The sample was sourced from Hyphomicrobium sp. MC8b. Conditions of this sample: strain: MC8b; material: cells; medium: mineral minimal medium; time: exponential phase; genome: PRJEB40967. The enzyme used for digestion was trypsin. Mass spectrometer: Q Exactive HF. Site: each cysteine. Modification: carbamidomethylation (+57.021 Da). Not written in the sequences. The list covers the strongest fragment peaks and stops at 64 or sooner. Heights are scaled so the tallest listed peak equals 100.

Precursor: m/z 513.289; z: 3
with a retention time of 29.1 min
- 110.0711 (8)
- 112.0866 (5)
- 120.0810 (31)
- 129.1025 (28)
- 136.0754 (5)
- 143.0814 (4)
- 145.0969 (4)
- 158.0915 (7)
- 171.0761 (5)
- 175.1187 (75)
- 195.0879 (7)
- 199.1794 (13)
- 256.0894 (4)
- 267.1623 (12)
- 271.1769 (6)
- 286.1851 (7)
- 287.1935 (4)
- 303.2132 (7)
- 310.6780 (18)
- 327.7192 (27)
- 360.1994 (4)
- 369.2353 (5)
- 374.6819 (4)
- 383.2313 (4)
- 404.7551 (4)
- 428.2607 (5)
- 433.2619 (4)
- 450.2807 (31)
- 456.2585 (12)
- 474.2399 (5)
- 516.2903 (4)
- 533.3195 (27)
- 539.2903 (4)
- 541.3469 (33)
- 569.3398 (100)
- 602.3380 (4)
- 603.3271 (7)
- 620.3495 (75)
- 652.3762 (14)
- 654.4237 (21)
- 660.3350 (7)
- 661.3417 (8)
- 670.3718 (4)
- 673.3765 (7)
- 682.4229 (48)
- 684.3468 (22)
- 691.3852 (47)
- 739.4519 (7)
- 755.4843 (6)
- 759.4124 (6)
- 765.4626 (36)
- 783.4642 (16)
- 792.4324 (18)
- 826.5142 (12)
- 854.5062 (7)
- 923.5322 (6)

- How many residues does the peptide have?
  Residue count: 13.

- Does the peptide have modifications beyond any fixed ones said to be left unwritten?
  Affirmative: oxidation on M10.

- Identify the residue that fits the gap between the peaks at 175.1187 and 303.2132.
  Spacing 128.0945 -> lysine (K), residue mass 128.0950.

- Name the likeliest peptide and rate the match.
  {"IIRGELTASM[Oxidation]FKR": "99%"}

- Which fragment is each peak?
  175.1187 y1, 303.2132 y2, 450.2807 y3, 684.3468 y5, 569.3398 b5, 682.4229 b6, 783.4642 b7, 854.5062 b8, 158.0915 y1-NH3, 286.1851 y2-NH3, 533.3195 y4-CH4SO, 620.3495 y5-CH4SO, 691.3852 y6-CH4SO, 792.4324 y7-CH4SO, 765.4626 b7-H2O, 383.2313 b7-H2O++, 923.5322 b9-H2O, 199.1794 a2, 541.3469 a5, 654.4237 a6, 826.5142 a8, 456.2585 internal IRGE, 112.0866 immonium R-NH3, 120.0810 immonium F

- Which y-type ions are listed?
  y1, y2, y3 and y5.

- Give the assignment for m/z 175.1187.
  m/z 175.1187 is labelled y1, which refers to the last residue (R), charge 1+.